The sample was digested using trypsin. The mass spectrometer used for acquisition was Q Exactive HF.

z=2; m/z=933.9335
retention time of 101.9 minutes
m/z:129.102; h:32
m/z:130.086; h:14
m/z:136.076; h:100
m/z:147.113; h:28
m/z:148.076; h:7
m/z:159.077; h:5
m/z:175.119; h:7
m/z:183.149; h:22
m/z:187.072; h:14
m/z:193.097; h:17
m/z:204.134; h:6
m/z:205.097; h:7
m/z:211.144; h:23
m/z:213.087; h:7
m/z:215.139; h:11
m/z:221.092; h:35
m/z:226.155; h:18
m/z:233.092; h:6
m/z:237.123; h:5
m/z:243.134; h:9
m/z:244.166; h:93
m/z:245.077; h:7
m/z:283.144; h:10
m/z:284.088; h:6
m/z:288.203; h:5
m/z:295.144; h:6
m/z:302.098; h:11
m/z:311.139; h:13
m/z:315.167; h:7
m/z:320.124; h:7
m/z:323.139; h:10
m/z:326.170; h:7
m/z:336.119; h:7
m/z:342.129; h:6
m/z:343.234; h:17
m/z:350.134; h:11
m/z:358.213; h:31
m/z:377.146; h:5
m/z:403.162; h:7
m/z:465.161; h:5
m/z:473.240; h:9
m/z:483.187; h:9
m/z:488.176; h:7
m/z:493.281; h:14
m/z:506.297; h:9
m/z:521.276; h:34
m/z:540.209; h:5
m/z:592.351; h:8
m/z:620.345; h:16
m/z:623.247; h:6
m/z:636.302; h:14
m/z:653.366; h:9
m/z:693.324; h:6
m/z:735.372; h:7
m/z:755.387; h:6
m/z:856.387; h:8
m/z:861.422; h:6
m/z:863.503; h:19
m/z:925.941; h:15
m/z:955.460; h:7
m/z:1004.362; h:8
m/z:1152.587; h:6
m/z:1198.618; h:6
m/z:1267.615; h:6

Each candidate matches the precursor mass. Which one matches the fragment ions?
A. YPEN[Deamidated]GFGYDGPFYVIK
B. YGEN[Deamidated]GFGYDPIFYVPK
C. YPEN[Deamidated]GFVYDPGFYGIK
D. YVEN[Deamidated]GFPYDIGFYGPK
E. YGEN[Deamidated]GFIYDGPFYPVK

Answer: B
Matched b and y ions by option: 1 for A, 11 for B, 1 for C, 2 for D and 8 for E.

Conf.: near certain, 99%
Assigned peaks:
immonium Y 136.076
y(2) 244.166
b(2) 221.092
internal-PIFY 521.276
y(1)-H2O 129.102
internal-PIF 358.213
y(1) 147.113
internal-PI 211.144
internal-PI-CO 183.149
y(7) 863.503
y(2)-H2O 226.155
a(2) 193.097
y(3) 343.234
internal-PIFYV 620.345
internal-GE 187.072
y(1)-NH3 130.086
internal-FY 311.139
internal-GEN[Deamidated] 302.098
b(3) 350.134
internal-FY-CO 283.144
y(4) 506.297
internal-DPIF 473.240
y(5) 653.366
internal-FGYD 483.187
b(9) 1004.362
internal-DPI 326.170
internal-DP 213.087
internal-EN[Deamidated] 245.077
internal-GYD 336.119
internal-GF 205.097
internal-N[Deamidated]GF 320.124
y(10) 1198.618
internal-GEN[Deamidated]-H2O 284.088
internal-GE-CO 159.077
internal-N[Deamidated]GFG 377.146
b(4) 465.161